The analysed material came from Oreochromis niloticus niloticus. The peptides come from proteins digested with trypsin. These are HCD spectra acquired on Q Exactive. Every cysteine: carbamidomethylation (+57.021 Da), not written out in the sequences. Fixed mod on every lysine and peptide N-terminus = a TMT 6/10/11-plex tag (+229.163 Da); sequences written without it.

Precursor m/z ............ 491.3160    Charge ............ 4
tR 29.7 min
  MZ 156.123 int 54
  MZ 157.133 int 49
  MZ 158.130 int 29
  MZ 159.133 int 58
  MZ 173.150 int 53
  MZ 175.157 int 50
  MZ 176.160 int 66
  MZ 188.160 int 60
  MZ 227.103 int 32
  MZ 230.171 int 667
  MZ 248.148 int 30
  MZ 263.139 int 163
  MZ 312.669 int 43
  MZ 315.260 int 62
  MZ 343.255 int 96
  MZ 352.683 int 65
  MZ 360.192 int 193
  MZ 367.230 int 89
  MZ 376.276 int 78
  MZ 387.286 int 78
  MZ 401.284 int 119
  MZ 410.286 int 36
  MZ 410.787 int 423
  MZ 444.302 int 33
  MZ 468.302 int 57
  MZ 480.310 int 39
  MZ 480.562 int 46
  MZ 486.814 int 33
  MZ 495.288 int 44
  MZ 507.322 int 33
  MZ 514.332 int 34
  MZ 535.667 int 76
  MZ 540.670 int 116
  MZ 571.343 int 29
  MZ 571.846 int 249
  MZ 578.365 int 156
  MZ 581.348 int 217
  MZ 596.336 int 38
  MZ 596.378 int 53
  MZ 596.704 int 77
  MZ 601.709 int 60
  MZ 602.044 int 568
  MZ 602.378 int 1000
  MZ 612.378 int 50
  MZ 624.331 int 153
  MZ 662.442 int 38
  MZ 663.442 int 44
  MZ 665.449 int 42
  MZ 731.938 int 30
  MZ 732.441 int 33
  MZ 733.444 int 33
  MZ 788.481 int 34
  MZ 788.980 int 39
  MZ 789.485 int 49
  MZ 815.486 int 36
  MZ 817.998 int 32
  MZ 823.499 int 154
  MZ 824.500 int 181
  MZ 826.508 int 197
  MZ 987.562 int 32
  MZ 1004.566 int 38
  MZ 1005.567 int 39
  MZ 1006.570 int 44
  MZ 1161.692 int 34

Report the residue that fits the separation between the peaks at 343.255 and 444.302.
The observed gap, 101.047, agrees with the residue mass of threonine (T), 101.048.

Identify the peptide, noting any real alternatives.
LTKPEDSKK (0.99)

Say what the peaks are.
230.171: intact tag; 315.260: a1; 343.255: b1; 376.276: y1; 401.284: b3 2+; 410.787: y3 2+; 444.302: b2; 468.302: y4 2+; 486.814: precursor-H2O 4+; 514.332: b5 2+; 540.670: y8 3+; 571.846: b6 2+; 581.348: y6 2+; 1161.692: y6

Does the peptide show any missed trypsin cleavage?
1 in total, after K8.